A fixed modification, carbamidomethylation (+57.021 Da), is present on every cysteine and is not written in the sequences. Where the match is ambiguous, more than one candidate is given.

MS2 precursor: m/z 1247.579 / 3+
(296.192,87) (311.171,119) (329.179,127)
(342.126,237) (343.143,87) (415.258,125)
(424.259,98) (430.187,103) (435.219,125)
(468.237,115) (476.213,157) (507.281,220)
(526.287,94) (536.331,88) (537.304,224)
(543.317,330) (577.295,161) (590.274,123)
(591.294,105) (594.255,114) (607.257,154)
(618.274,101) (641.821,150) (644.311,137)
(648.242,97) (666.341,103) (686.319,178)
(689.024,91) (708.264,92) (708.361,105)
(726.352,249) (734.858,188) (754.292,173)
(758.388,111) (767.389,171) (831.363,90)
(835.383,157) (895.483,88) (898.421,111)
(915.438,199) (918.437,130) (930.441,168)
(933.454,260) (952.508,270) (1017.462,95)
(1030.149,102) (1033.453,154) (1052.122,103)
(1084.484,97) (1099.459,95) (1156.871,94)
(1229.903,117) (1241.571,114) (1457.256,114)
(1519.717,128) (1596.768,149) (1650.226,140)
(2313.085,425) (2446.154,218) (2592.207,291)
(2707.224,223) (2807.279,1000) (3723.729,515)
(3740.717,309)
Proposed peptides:
* QVTLTCMVTDFMPEDIYVEWTNN[+0.9840]GKTELNYK - 85%
* QVTLTCMVTDFMPEDIYVEWTN[+0.9840]NGKTELNYK - 10%
Mods: deamidation on N23 | Elemental formula: C165H250N38O55S3 | Explained intensity: 44% | Cleavages seen: 16 of 30 | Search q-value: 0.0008
Assignments, taking the likeliest candidate: 537.30 y4 | 666.34 y5 | 767.39 y6 | 895.48 y7 | 952.51 y8 | 591.29 y10++ | 641.82 y11++ | 734.86 y12++ | 930.44 y15++ | 2592.21 y21 | 2707.22 y22 | 1519.72 y25++ | 1650.23 y27++ | 329.18 b3 | 543.32 b5 | 933.45 b8 | 468.24 y8-NH3++ | 726.35 y12-NH3++ | 311.17 b3-H2O | 424.26 b4-H2O | 526.29 b5-NH3 | 686.32 b6-NH3 | 915.44 b8-H2O | 1017.46 b9-NH3 | 1241.57 precursor-H2O+++ | 3740.72 precursor | 415.26 int VTLT | 618.27 int PEDIY

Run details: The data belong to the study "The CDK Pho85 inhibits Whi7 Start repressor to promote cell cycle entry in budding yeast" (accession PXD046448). Taxonomy: Saccharomyces cerevisiae. Sample conditions: genotype: wild type. Enzymatic digestion was performed using trypsin.